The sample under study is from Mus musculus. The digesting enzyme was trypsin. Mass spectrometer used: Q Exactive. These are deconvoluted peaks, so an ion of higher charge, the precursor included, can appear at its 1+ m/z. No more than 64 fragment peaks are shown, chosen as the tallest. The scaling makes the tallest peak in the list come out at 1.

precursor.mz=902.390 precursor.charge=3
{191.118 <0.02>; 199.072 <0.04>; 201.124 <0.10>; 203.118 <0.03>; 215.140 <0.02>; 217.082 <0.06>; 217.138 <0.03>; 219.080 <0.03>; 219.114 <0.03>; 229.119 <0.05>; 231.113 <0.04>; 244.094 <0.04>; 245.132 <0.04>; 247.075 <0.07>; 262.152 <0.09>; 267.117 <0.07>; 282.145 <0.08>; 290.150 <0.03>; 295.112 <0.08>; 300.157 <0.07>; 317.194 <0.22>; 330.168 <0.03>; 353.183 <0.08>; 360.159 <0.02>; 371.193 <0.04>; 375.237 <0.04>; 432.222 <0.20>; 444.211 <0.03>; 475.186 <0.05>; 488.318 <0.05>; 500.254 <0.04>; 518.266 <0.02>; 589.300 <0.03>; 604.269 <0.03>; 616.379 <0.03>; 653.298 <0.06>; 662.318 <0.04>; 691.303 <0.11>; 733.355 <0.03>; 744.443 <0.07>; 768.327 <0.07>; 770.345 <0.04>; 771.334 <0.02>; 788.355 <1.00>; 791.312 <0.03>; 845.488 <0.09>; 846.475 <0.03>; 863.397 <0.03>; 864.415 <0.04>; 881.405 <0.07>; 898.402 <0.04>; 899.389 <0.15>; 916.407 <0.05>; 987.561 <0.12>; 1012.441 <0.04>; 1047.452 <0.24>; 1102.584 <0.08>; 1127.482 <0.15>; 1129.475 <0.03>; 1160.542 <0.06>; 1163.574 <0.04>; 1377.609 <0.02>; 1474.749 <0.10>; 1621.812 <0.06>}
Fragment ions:
199.07 internal-SE-H2O
201.12 internal-ID-CO
217.08 internal-SE
217.14 internal-LM-CO
219.08 internal-MD-CO
229.12 internal-ID
231.11 b2-CH4SO
245.13 internal-LM
247.08 internal-MD
267.12 a2
295.11 b2
317.19 y3
330.17 internal-SEL
360.16 internal-DLM
432.22 y4
475.19 internal-DLMD
589.30 b6-CH4SO
604.27 y6
653.30 b6
691.30 y7
768.33 b7
770.35 y8-H2O
771.33 y8-NH3
788.36 y8
863.40 b8-H2O
881.41 b8
898.40 y9-H2O
899.39 y9-NH3
916.41 y9
1012.44 b9
1047.45 y10
1127.48 b10
1160.54 y11
Candidates:
1. M(+15.99)FTSGIDLMDMASELMQPSGDDAAR (prob. 0.99)
Mods: oxidation on M1; Chemical formula: C110H177N29O42S4; Calculated monoisotopic mass: 2704.1489 Da; Share of listed intensity explained: 69%; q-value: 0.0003; Taxon: Mus musculus; Precursor neutral mass: 2704.148 Da